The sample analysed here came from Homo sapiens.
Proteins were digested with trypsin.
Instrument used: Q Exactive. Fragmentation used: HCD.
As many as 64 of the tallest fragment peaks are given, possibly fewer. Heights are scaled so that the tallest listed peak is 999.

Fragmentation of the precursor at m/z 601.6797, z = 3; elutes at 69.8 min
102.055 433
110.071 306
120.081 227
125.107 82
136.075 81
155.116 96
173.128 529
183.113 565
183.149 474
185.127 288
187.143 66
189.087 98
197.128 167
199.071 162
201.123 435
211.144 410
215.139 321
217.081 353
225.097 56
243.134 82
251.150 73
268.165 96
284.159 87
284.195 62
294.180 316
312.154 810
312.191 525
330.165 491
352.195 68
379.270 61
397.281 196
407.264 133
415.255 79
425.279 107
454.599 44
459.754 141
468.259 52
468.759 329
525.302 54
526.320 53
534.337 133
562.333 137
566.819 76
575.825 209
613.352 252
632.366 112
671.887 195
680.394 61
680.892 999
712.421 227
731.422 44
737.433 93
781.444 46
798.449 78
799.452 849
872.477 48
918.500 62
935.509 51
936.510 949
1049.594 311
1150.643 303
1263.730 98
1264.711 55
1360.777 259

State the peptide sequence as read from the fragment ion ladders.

The precursor m/z of 601.6797 at charge 3+ translates to a neutral mass of 1802.017 Da.

y-ion ladder, read starting at the C-terminus, from H2O plus a proton (19.018):
y1 185.127: +166.109 = R(+10.01)
y2 284.195: +99.068 = V
y3 397.281: +113.086 = L/I
y4 526.320: +129.039 = E
y5 613.352: +87.032 = S
y6 712.421: +99.069 = V
y7 799.452: +87.031 = S
y8 936.510: +137.058 = H
y9 1049.594: +113.084 = L/I
y10 1150.643: +101.049 = T
y11 1263.730: +113.087 = L/I
y12 1360.777: +97.047 = P
Delta mass, final y ion to intact peptide (MH+): 442.25 = residues not identified by this step

For the b series, read from the N-terminus and start from a proton (1.007):
b2 201.123: +200.116 = a mass that would fit L/I + S, or T + V
b3 330.165: +129.042 = E

Joining the ladders at b 330.165 and y 1360.777: 113.09 = L/I

The steps fix {200.116}ELPLTLHSVSELVR[Label:13C(6)15N(4)], where a mass stands for residues that they leave open. Any L could be I.

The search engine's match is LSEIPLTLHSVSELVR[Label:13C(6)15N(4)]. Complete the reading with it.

- LS: calculated 200.116, observed 200.116
Total: 1802.018 Da calculated, 1802.017 Da from the precursor.

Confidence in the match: 99%
Peak identities:
immonium E 102.055
immonium H 110.071
a2 173.128
b2-18 183.113
int IP-28 183.149
y1 185.127
int LT-28 187.143
int SE-28 189.087
int LT-18 197.128
int SE-18 199.071
b2 201.123
int IP 211.144
int LT 215.139
int SE 217.081
int HS 225.097
int EI 243.134
int LH 251.150
y2 284.195
int PLT-18 294.180
b3-18 312.154
int PLT 312.191
b3 330.165
int TLH 352.195
y3-18 379.270
y3 397.281
y8-18(2+) 459.754
y8(2+) 468.759
y9(2+) 525.302
y4 526.320
int PLTLH 562.333
y10-18(2+) 566.819
y10(2+) 575.825
y5 613.352
y11(2+) 632.366
y12-18(2+) 671.887
y12(2+) 680.892
y6 712.421
y13(2+) 737.433
y7-18 781.444
y7 799.452
y8-18 918.500
y8 936.510
y9 1049.594
y10 1150.643
y11 1263.730
y12 1360.777